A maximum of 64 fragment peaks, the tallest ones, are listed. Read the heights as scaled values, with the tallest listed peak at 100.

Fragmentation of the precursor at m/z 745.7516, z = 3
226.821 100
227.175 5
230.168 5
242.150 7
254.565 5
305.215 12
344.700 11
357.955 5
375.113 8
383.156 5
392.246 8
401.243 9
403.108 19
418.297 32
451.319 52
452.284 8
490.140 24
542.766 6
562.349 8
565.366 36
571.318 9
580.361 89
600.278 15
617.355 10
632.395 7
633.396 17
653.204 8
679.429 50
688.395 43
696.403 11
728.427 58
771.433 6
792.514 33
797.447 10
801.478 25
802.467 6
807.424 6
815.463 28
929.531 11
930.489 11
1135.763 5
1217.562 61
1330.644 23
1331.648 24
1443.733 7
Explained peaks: 451.319 -> y1, 580.361 -> y2, 679.429 -> y3, 792.514 -> y4, 418.297 -> b1, 565.366 -> b2, 728.427 -> b3, 815.463 -> b4, 930.489 -> b5, 1217.562 -> b8, 1330.644 -> b9, 1443.733 -> b10, 562.349 -> y2-H2O, 797.447 -> b4-H2O, 227.175 -> int. LL, 375.113 -> int. SN(deam)GD, 403.108 -> int. N(deam)GDD, 305.215 -> cleaved tag, 1331.648 -> b9 M+1
Top hit: (tmtpro)-IFYSN(deam)GDDLLLVEK(tmtpro) (0.98)
Mods: a TMTpro tag on the N-terminus, deamidation on N5 and a TMTpro tag on K14; Calculated mass: 2234.2331 Da; Mass error: -0.1 ppm; Protein match: Uncharacterized protein (Bd0454, Q6MQL1); Protein's organism: Bdellovibrio bacteriovorus; Order not shown by the fragments: G6-D8

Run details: The digest was prepared with trypsin. The spectra were recorded on Orbitrap Fusion Lumos.